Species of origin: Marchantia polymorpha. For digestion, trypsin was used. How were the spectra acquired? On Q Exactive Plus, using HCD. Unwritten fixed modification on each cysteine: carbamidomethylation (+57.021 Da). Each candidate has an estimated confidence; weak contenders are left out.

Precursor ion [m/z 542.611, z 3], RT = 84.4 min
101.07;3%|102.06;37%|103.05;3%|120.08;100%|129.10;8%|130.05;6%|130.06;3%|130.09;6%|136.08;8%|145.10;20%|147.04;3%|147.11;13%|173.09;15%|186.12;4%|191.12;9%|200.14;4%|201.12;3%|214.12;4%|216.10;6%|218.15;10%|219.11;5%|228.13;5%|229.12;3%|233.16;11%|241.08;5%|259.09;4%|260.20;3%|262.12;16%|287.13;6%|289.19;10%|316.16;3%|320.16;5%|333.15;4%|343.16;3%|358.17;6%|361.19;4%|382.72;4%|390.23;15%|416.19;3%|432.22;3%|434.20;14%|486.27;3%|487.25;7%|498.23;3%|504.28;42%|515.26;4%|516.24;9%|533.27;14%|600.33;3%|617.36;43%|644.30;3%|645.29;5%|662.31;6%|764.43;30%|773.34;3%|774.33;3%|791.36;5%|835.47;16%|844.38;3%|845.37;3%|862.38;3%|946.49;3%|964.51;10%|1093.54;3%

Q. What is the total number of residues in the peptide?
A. Length: 15 residues.

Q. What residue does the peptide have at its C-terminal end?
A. Lysine, symbol K.

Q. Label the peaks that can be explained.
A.
mz,ion
147.11,y1 +K
218.15,y2 +A
289.19,y3 +A
145.10,y3(2+)
390.23,y4 +T
504.28,y5 +N
617.36,y6 +I
764.43,y7 +F
382.72,y7(2+)
835.47,y8 +A
964.51,y9 +E
1093.54,y10 +E
173.09,b2 +TA
320.16,b3 +F
434.20,b4 +N
533.27,b5 +V
662.31,b6 +E
791.36,b7 +E
129.10,y1-H2O
130.09,y1-NH3
200.14,y2-H2O
201.12,y2-NH3
486.27,y5-H2O
487.25,y5-NH3
946.49,y9-H2O
416.19,b4-H2O
515.26,b5-H2O
516.24,b5-NH3
644.30,b6-H2O
645.29,b6-NH3
773.34,b7-H2O
774.33,b7-NH3
844.38,b8-H2O
186.12,internal-NV-CO
191.12,internal-AF-CO
214.12,internal-NV
216.10,internal-NT
219.11,internal-AF
228.13,internal-IN
229.12,internal-VE
241.08,internal-EE-H2O
259.09,internal-EE
262.12,internal-FN
287.13,internal-NTA
333.15,internal-AFN
343.16,internal-NVE
358.17,internal-NTAA
361.19,internal-FNV
432.22,internal-AFNV
102.06,immonium E
120.08,immonium F
845.37,b8-H2O isotope

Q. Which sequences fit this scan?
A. TAFNVEEAFINTAAK
ID confidence: 99%
Not ruled out: none found

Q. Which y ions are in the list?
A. y1, y2, y3, y4, y5, y6, y7, y8, y9 and y10.

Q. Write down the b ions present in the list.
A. b2, b3, b4, b5, b6 and b7.

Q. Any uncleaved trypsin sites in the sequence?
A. None.